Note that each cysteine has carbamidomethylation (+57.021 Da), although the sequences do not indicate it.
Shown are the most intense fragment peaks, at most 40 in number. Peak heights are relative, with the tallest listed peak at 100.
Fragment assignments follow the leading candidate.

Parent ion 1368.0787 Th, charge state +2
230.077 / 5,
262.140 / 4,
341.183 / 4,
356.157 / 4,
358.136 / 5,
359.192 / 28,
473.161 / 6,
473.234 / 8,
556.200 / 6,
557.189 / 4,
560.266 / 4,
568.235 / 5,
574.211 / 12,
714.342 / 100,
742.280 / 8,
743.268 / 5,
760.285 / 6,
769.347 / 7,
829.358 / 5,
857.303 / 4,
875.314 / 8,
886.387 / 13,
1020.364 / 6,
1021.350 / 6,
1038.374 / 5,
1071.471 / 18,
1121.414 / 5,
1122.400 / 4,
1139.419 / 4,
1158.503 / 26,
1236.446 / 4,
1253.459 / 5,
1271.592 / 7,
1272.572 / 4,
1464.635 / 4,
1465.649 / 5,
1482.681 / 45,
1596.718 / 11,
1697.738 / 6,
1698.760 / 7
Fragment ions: {"262.140": "y2 +N(+0.98)K", "359.192": "y3 +P", "473.234": "y4 +N", "560.266": "y5 +S", "714.342": "y7 +PG", "829.358": "y8 +D", "886.387": "y9 +G", "1071.471": "y11 +GQ", "1158.503": "y12 +S", "1271.592": "y13 +L", "1482.681": "y15 +PN", "1596.718": "y16 +N", "230.077": "b2 +ND", "358.136": "b3 +Q", "473.161": "b4 +D", "574.211": "b5 +T", "760.285": "b6 +W", "875.314": "b7 +D", "1038.374": "b8 +Y", "1139.419": "b9 +T", "1253.459": "b10 +N", "341.183": "y3-H2O", "1465.649": "y15-NH3", "556.200": "b5-H2O", "557.189": "b5-NH3", "742.280": "b6-H2O", "743.268": "b6-NH3", "857.303": "b7-H2O", "1020.364": "b8-H2O", "1021.350": "b8-NH3", "1121.414": "b9-H2O", "1122.400": "b9-NH3", "1236.446": "b10-NH3", "356.157": "PGSN internal", "568.235": "PGSNPN(+0.98) internal"}
Proposed peptide: NDQDTWDYTNPNLSGQGDPGSNPN(+0.98)K (99%)
Chemical formula: C113H163N33O47 | Precursor mass error: +1.8 ppm | Backbone bonds with an ion: 19 of 24 | Protein match: Heterogeneous nuclear ribonucleoprotein L (HNRNPL, P14866) | Protein positions: 278-302 | Species: Homo sapiens

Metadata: Organism of origin: Homo sapiens. The protein sample was treated with trypsin for digestion. Note that fragmentation was by HCD.